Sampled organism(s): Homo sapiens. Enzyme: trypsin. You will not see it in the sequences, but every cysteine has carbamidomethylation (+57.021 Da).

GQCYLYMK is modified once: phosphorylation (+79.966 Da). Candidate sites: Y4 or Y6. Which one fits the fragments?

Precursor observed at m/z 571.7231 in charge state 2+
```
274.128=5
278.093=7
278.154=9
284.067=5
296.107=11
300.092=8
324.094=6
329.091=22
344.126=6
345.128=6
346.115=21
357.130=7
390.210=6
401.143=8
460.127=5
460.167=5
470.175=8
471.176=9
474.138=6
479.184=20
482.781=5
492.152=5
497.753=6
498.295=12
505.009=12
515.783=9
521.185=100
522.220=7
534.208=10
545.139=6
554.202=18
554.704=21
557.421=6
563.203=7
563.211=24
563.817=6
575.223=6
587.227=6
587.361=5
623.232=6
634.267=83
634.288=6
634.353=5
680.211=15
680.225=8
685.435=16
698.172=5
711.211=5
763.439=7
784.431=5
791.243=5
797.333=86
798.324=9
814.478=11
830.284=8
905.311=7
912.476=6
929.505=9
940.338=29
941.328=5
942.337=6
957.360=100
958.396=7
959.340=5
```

y3 at 521.185 and y4 at 634.267: consistent with Y6, not with Y4. Y6 is the site: GQCYLY(ph)MK.

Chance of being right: 99%
Fragment assignments:
* 278.154 = y2
* 521.185 = y3
* 634.267 = y4
* 797.333 = y5
* 957.360 = y6
* 479.184 = y6++
* 346.115 = b3
* 940.338 = y6-NH3
* 329.091 = b3-NH3
* 492.152 = b4-NH3
* 563.211 = prec-NH3++
* 680.211 = int. CYLY(ph)